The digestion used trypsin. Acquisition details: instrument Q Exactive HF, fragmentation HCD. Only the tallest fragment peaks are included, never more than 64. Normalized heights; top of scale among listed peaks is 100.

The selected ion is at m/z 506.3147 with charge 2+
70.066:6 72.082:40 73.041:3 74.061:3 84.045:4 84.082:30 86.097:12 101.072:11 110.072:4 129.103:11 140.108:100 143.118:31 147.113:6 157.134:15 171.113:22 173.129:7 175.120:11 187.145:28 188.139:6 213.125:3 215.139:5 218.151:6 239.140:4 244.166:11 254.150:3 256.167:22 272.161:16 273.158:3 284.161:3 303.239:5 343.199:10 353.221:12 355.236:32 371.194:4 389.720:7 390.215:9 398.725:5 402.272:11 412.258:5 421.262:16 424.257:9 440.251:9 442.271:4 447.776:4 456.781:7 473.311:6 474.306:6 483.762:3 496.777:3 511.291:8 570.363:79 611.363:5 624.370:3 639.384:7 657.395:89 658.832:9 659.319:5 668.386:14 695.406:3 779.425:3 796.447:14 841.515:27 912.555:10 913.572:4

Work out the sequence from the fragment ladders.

The precursor at m/z 506.3147, charge 2+, has a neutral mass of 1010.615 Da.

y ions: C-terminus first, starting mass water plus a proton (19.018):
y1 147.113: +128.095 = K
y2 218.151: +71.038 = A
y(n) 402.272: +184.121 = possibly A + L/I (order not shown)
y(n) 473.311: +71.039 = A
y(n) 570.363: +97.052 = P
y(n) 657.395: +87.032 = S
y(n) 841.515: +184.120 = possibly A + L/I (order not shown)
y(n) 912.555: +71.040 = A
Last y ion to MH+: 99.07 = V

For the b series, read from the N-terminus and start from a proton (1.007):
b2 171.113: +170.106 = possibly A + V, or G + L/I (order not shown)
b(n) 355.236: +184.123 = possibly A + L/I (order not shown)
b(n) 442.271: +87.035 = S

Result: VA[gap 184.123]SPA[gap 184.121]AK, incomplete where a mass is shown.

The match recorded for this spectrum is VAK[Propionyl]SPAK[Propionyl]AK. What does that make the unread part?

184.123 = K[Propionyl] (calculated 184.121)
184.121 = K[Propionyl] (calculated 184.121)
Total: 1010.612 Da calculated, 1010.615 Da from the precursor.

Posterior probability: 90%
Fragment ions:
70.066  immonium P
72.082  immonium V
84.082  immonium K-17
129.103  y1-18
143.118  a2
147.113  y1
171.113  b2
213.125  b4-17^2
218.151  y2
244.166  int. K[Propionyl]S-28
254.150  int. K[Propionyl]S-18
256.167  int. AK[Propionyl]
272.161  int. K[Propionyl]S
343.199  int. AK[Propionyl]S
353.221  int. PAK[Propionyl]
355.236  b3
402.272  y3
412.258  y7-18^2
421.262  y7^2
424.257  b4-18
440.251  int. AK[Propionyl]SP
442.271  b4
447.776  y8-18^2
456.781  y8^2
473.311  y4
570.363  y5
639.384  y6-18
657.395  y6
841.515  y7
912.555  y8